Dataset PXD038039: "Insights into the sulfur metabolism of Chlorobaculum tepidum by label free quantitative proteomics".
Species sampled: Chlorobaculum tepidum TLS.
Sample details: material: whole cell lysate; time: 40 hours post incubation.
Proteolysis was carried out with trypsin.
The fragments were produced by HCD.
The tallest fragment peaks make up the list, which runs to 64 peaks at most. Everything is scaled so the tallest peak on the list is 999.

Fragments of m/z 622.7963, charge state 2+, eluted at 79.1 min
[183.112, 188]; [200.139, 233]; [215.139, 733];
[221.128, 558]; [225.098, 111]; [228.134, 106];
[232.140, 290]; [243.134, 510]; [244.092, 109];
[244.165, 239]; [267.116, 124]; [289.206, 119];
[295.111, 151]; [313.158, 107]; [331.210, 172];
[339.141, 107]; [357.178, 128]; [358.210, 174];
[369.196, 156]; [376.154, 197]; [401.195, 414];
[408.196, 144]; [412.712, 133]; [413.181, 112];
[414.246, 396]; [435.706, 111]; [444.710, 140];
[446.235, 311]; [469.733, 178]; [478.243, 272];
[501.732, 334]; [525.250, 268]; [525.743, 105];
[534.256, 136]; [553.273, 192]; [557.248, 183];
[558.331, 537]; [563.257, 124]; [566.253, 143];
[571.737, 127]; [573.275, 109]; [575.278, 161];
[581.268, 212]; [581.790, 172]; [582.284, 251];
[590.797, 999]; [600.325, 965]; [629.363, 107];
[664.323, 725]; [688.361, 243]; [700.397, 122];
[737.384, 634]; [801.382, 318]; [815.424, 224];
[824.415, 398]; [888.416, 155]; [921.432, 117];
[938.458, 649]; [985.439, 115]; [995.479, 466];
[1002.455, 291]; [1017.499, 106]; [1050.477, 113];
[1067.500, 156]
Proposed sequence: LENSHWM(+15.99)VGR, probability 0.99
PTMs: oxidation on M7
Elemental formula: C53H81N17O16S
Precursor error: +1.0 ppm
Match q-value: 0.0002
Protein: Uncharacterized protein (CT1804, Q8KBI3)
Neutral mass: 1243.578 Da
Cleavage: one end was not made by the enzyme
Order not fixed by the main ion series: G9-R10
Peak labels:
- 215.139: a(2)+
- 232.140: y(2)+
- 243.134: b(2)+
- 331.210: y(3)+
- 339.141: int NSH
- 357.178: b(3)+
- 369.196: y(6)-CH4SO++
- 401.195: y(6)++
- 412.712: y(7)-CH4SO++
- 414.246: y(4)-CH4SO+
- 435.706: y(7)-H2O++
- 444.710: y(7)++
- 469.733: y(8)-CH4SO++
- 478.243: y(4)+
- 501.732: y(8)++
- 534.256: y(9)-CH4SO++
- 553.273: a(5)+
- 557.248: y(9)-H2O++
- 563.257: b(5)-H2O+
- 566.253: y(9)++
- 581.268: b(5)+
- 590.797: parent-CH4SO++
- 600.325: y(5)-CH4SO+
- 664.323: y(5)+
- 737.384: y(6)-CH4SO+
- 801.382: y(6)+
- 824.415: y(7)-CH4SO+
- 888.416: y(7)+
- 938.458: y(8)-CH4SO+
- 985.439: y(8)-NH3+
- 1002.455: y(8)+
- 1067.500: y(9)-CH4SO+